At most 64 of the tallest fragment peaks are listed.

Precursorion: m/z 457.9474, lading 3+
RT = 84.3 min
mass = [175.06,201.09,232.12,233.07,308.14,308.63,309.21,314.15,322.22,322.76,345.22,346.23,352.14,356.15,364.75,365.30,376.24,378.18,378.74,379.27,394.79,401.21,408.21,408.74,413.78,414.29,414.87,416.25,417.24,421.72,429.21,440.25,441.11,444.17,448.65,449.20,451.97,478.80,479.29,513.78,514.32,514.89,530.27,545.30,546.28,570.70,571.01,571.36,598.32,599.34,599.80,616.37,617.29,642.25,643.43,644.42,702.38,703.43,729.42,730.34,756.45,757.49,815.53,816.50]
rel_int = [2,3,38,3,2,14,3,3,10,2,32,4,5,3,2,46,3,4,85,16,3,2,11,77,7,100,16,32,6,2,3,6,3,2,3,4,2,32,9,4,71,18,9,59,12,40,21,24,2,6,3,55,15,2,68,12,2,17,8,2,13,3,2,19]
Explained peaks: 175.06 (y1 +R), 232.12 (y2 +G), 345.22 (y3 +L), 416.25 (y4 +A), 545.30 (y5 +E), 616.37 (y6 +A), 308.63 (y6++), 729.42 (y7 +I), 365.30 (y7++), 376.24 (b1 +(tmtpro)-A), 530.27 (b3 +PG), 643.43 (b4 +I), 322.22 (b4++), 756.45 (b5 +I), 378.74 (b5++), 414.29 (b6++ +A), 478.80 (b7++ +E), 514.32 (b8++ +A), 570.70 (b9++ +L), 598.32 (y6-H2O), 417.24 (y4 iso1), 546.28 (y5 iso1), 617.29 (y6 iso1), 644.42 (b4 iso1), 730.34 (y7 iso1), 757.49 (b5 iso1)
Proposed sequence: (tmtpro)-APGIIAEALGR
Confidence: high
Not ruled out: none close
Theoretical neutral mass: 1370.8206 Da; Intensity explained: 71%; Residues the ladder does not order: P2-G3

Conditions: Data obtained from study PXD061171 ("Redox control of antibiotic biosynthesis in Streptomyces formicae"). The sample originates from Streptomyces formicae. Experimental condition: material: whole-cell biomass; medium: SFM agar; time: 5 days growth. Enzyme used for proteolysis: trypsin. MS instrument: Orbitrap Eclipse | fragmentation: CID. Expect fragment mass errors of up to 0.5 m/z.